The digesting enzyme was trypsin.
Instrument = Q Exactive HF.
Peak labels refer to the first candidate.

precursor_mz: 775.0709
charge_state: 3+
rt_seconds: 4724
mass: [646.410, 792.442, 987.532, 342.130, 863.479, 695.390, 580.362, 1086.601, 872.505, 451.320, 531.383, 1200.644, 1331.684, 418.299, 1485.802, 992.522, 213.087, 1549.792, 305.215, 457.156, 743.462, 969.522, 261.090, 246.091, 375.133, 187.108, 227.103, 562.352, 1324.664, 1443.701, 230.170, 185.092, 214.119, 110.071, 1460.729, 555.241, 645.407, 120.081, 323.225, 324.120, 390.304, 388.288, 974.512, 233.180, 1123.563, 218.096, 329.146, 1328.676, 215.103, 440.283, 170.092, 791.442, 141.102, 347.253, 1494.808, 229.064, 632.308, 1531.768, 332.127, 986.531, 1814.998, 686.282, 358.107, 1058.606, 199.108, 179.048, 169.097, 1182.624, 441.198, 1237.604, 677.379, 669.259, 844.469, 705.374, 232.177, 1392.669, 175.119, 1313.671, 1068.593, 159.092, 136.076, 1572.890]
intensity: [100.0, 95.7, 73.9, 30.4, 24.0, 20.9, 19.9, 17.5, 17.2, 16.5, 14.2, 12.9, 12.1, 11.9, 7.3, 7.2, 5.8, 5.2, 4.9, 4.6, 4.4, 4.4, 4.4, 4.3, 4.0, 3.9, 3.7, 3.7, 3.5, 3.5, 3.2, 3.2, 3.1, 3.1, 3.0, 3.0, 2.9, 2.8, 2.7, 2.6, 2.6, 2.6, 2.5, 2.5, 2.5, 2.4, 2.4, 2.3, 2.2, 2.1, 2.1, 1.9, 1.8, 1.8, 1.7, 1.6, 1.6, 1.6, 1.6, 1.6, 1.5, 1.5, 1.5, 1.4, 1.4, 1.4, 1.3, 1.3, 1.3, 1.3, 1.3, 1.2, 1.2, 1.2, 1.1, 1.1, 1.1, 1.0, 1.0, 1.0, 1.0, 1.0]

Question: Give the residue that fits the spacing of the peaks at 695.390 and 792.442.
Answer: Gap: 97.052 | Match: proline (P) | Residue mass: 97.053

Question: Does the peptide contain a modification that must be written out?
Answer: Yes. On the peptide: a TMTpro tag on the N-terminus and a TMTpro tag on K15.

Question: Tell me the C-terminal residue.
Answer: Lysine (K).

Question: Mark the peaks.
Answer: 451.32 y1; 580.36 y2; 695.39 y3; 792.44 y4; 863.48 y5; 992.52 y6; 1123.56 y7; 1237.60 y8; 418.30 b1; 531.38 b2; 646.41 b3; 743.46 b4; 872.51 b5; 987.53 b6; 1086.60 b7; 1200.64 b8; 1331.68 b9; 1460.73 b10; 1531.77 b11; 562.35 y2-H2O; 677.38 y3-H2O; 974.51 y6-H2O; 969.52 b6-H2O; 1068.59 b7-H2O; 1182.62 b8-H2O; 1313.67 b9-H2O; 1443.70 b10-NH3; 390.30 a1; 1058.61 a7; 141.10 int AP-CO; 169.10 int AP; 185.09 int DP-CO; 187.11 int DV-CO; 199.11 int PE-CO; 213.09 int DP; 214.12 int VN; 215.10 int DV; 218.10 int NM-CO; 227.10 int PE; 246.09 int NM; 261.09 int ME; 324.12 int DPE-H2O; 329.15 int DVN; 332.13 int MEA; 342.13 int DPE; 375.13 int NME; 441.20 int PEDV; 457.16 int DPED; 555.24 int PEDVN; 686.28 int PEDVNM; 305.22 intact tag

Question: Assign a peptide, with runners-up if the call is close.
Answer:
  [TMTpro]-LLDPEDVNMEAPDEK[TMTpro] (0.99)

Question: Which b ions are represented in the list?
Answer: b1, b2, b3, b4, b5, b6, b7, b8, b9, b10 and b11.

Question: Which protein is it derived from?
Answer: Spectrin, beta, non-erythrocytic 4 (Sptbn4, A0A0G2K677), residues 306 to 320.

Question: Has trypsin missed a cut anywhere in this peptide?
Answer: The peptide contains none.

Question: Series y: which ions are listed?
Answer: y1, y2, y3, y4, y5, y6, y7 and y8.